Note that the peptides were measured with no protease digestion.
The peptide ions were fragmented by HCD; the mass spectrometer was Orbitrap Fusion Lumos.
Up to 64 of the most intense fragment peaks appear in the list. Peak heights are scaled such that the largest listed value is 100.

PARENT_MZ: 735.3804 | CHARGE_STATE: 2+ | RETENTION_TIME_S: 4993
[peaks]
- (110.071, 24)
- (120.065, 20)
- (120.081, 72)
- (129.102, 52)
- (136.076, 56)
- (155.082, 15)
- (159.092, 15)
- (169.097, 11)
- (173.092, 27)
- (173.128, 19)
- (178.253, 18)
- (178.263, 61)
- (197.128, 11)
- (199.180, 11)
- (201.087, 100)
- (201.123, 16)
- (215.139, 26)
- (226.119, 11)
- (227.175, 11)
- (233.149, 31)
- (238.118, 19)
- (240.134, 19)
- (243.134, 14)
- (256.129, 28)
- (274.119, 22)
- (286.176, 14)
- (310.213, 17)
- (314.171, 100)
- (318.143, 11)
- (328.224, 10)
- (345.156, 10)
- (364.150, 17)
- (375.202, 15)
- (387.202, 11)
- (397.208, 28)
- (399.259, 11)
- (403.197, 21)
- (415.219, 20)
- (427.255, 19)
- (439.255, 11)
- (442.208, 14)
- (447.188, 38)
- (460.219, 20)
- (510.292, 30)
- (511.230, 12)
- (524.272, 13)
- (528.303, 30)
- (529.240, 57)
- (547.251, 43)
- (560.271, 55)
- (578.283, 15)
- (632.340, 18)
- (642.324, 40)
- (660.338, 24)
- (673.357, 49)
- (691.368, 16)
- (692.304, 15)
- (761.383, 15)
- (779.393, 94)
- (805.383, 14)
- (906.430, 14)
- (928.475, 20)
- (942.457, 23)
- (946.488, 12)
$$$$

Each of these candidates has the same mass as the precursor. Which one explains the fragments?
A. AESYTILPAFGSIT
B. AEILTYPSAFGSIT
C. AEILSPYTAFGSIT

Candidate B: AEILTYPSAFGSIT. Matched b and y ions per candidate: 5 for A, 11 for B and 7 for C.

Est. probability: 99%
Annotation: y1 = 120.07; F immonium = 120.08; Y immonium = 136.08; a2 = 173.09; internal SI-28 = 173.13; internal IL-28 = 199.18; b2 = 201.09; internal SI = 201.12; y2-18 = 215.14; internal IL = 227.18; y2 = 233.15; internal PSA-18 = 238.12; internal EI = 243.13; internal PSA = 256.13; a3 = 286.18; internal ILT-18 = 310.21; b3 = 314.17; internal ILT = 328.22; a4 = 399.26; internal PSAF = 403.20; b4 = 427.26; internal PSAFG = 460.22; b5-18 = 510.29; y5 = 524.27; b5 = 528.30; internal PSAFGS = 547.25; b6-18 = 673.36; b6 = 691.37; y8-18 = 761.38; y8 = 779.39; b9-18 = 928.48; y9 = 942.46; b9 = 946.49